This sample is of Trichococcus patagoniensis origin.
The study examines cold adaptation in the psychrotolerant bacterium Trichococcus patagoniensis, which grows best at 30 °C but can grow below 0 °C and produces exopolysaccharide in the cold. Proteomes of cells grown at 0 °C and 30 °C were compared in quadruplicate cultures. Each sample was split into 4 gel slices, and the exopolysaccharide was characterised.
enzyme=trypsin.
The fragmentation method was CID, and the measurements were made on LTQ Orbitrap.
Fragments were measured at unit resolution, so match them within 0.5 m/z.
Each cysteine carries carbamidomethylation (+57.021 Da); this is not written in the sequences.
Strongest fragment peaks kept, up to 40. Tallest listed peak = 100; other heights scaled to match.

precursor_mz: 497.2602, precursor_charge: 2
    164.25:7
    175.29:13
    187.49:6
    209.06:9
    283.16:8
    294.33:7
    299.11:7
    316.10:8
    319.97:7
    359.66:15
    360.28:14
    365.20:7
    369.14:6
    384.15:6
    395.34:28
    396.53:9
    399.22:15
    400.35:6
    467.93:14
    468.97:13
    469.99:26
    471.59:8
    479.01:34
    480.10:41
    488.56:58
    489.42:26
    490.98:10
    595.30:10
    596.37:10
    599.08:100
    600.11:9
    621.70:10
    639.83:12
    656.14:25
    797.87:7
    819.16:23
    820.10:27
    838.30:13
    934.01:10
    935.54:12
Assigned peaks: 599.08 -> b5, 488.56 -> prec-18^2+, 395.34 -> y3, 469.99 -> b4, 656.14 -> b6, 819.16 -> b7, 399.22 -> b3, 595.30 -> y5, 396.53 -> y3 M+1, 600.11 -> b5 M+1
Suggested sequence: RLEAEGYR
Assignment confidence: 95%
Modified residues: none
Molecular formula: C42H68N14O14
Precursor error: +1.9 ppm
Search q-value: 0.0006
Measured neutral mass: 992.506 Da